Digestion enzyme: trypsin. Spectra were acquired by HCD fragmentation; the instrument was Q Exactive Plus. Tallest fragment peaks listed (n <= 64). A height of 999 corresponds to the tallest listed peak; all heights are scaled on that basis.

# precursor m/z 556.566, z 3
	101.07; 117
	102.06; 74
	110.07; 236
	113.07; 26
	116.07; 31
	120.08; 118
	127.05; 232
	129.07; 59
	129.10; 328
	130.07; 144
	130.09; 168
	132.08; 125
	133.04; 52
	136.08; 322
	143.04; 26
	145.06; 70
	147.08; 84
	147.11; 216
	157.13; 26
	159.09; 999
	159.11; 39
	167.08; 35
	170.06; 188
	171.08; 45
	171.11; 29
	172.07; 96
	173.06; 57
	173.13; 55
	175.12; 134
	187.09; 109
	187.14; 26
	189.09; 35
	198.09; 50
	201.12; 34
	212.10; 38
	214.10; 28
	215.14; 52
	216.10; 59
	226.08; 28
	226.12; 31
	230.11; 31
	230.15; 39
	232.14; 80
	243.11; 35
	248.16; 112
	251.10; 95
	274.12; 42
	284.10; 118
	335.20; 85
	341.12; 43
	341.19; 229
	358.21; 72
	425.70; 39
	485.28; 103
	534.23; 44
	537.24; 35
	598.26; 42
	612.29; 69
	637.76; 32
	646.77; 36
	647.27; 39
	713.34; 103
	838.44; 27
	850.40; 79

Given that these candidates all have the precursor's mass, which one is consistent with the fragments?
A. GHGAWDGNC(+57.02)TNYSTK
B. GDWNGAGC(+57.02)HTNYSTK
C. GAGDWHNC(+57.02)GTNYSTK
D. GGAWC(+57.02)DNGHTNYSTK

Candidate B. Totals of matched b and y ions: 5 for A, 10 for B, 6 for C and 7 for D.

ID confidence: 99%
Interpreted peaks: 101.07 (internal GA-CO) | 110.07 (immonium H) | 116.07 (y2-NH3++) | 129.07 (internal GA) | 129.10 (y1-H2O) | 130.09 (y1-NH3) | 133.04 (immonium C(cam)) | 136.08 (immonium Y) | 145.06 (a2) | 147.11 (y1) | 159.09 (y3-H2O++) | 171.08 (internal ST-H2O) | 172.07 (internal NG) | 173.06 (b2) | 189.09 (internal ST) | 198.09 (internal TN-H2O) | 216.10 (internal TN) | 230.15 (y2-H2O) | 243.11 (internal NGA) | 248.16 (y2) | 251.10 (internal YS) | 335.20 (y3) | 341.12 (b3-H2O) | 425.70 (y7++) | 534.23 (y9++) | 598.26 (y11++) | 612.29 (y5) | 646.77 (y12-NH3++) | 647.27 (y12-NH3++ iso1) | 713.34 (y6) | 850.40 (y7)